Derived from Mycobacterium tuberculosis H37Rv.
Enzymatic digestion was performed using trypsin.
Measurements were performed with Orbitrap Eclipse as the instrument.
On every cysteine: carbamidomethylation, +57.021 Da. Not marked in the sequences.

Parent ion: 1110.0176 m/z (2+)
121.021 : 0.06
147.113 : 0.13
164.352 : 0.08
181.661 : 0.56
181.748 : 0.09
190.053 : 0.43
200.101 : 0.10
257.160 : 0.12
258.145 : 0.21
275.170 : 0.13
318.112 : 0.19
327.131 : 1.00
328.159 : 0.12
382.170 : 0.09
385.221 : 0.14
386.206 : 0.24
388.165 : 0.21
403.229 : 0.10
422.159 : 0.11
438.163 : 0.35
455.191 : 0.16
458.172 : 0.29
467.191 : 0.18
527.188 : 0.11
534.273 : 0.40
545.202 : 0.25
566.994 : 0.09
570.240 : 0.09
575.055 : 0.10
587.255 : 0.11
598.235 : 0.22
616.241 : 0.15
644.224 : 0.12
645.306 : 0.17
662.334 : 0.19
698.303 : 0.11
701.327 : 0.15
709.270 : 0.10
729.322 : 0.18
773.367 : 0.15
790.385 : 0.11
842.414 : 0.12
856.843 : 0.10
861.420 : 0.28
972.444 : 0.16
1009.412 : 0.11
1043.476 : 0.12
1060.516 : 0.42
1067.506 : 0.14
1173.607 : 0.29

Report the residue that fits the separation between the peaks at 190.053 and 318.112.
The spacing comes out at 128.059. That corresponds to glutamine (Q), residue mass 128.059.

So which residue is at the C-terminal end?
The residue is lysine (K).

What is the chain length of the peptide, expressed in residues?
20 residues.

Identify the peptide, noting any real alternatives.
(ac)-M(ox)QPGGDMSALLAQAQQMQQK
Confidence: confident, 99%

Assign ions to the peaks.
327.13: internal-PGGD; 190.05: b(1); 1060.52: y(9); 534.27: y(4); 1173.61: y(10); 458.17: internal-PGGDM; 861.42: y(7); 545.20: internal-PGGDMS; 386.21: y(3)-17; 258.15: y(2)-17; 388.17: internal-QQM; 662.33: y(5); 318.11: b(2); 645.31: y(5)-17; 972.44: y(8)-17; 773.37: y(6)-17; 616.24: a(6); 385.22: y(3)-18; 275.17: y(2); 147.11: y(1); 328.16: internal-QAQ; 257.16: y(2)-18; 1043.48: y(9)-17; 644.22: b(6); 790.39: y(6); 403.23: y(3)

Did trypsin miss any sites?
There are none.

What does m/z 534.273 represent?
The annotation at m/z 534.273 is y(4), which stands for the last 4 residues (MQQK), charge 1+.